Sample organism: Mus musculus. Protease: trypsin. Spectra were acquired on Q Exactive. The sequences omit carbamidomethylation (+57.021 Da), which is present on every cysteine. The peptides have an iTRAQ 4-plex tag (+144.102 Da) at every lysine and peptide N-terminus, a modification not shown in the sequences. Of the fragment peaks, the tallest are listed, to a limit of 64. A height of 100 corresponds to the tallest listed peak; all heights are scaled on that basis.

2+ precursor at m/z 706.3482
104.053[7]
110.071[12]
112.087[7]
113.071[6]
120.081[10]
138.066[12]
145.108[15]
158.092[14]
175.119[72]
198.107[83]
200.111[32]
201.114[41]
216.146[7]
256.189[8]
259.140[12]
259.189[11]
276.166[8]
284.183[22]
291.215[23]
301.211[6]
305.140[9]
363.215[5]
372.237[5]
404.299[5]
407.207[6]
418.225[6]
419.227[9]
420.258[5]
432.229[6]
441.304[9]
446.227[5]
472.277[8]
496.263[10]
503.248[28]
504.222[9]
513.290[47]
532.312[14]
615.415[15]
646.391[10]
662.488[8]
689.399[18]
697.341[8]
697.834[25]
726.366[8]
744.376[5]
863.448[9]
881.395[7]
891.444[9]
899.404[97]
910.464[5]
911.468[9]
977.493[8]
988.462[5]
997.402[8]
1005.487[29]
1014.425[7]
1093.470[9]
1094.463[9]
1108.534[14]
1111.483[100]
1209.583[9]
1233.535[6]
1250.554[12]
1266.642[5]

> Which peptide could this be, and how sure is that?
RPDGSSFNMTR - 0.99

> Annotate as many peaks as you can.
immonium M 104.053; immonium R-17 112.087; immonium F 120.081; whole tag 145.108; y1-17 158.092; y1 175.119; y2-17 259.140; y2 276.166; b1 301.211; y3 407.207; b7(2+) 446.227; b3-17 496.263; b8(2+) 503.248; y4-17 504.222; b3 513.290; precursor-18(2+) 697.341; precursor-17(2+) 697.834; b6-18 726.366; b6 744.376; a7 863.448; y8-18 881.395; b7 891.444; y8 899.404; a8 977.493; b8-17 988.462; y9-17 997.402; b8 1005.487; y9 1014.425; y10-18 1093.470; y10-17 1094.463; y10 1111.483

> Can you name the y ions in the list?
y1, y2, y3, y8, y9 and y10.

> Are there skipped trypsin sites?
It has none.

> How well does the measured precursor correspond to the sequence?
With a calculated m/z of 706.3471, the error comes to +1.6 ppm.